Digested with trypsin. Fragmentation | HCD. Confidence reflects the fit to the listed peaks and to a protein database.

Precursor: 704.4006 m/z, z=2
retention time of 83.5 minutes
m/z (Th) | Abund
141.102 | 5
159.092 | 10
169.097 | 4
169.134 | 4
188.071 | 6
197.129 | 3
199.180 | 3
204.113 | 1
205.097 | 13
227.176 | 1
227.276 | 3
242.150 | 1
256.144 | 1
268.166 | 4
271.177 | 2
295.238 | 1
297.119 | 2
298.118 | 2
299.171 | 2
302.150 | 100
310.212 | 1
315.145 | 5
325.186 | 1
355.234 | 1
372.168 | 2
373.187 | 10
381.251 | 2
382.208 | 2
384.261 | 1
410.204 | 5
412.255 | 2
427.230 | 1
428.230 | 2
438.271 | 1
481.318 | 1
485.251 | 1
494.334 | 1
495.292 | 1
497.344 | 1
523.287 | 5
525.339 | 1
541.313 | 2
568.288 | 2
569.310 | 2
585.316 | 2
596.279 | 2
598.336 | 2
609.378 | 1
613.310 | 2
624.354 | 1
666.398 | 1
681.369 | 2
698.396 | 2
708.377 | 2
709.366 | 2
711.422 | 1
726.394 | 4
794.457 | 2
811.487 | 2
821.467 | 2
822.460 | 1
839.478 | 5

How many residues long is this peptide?
It has 13 residues.

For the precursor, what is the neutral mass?
1406.787 Da. Working: subtract the proton mass 1.00728 from the m/z, then multiply by 2.

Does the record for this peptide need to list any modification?
No modification to report.

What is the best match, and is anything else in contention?
LLWQGAGLPVAPW
P(correct): 0.90
Alternatives: none

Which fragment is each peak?
302.15 → y2
205.10 → y1
373.19 → y3
159.09 → immonium W
839.48 → b8
315.15 → WQ internal
141.10 → AP-CO internal
268.17 → GLP internal
169.10 → AP internal
726.39 → b7
169.13 → PV-CO internal
197.13 → PV internal
199.18 → a2
598.34 → b5
821.47 → b8-H2O
811.49 → a8
569.31 → y5
709.37 → b7-NH3
428.23 → LWQ internal
708.38 → b7-H2O
381.25 → LPVA internal
372.17 → WQG internal
541.31 → b4
698.40 → a7
299.17 → GAGL internal
227.18 → b2
242.15 → AGL internal
485.25 → LWQG internal
310.21 → LPV internal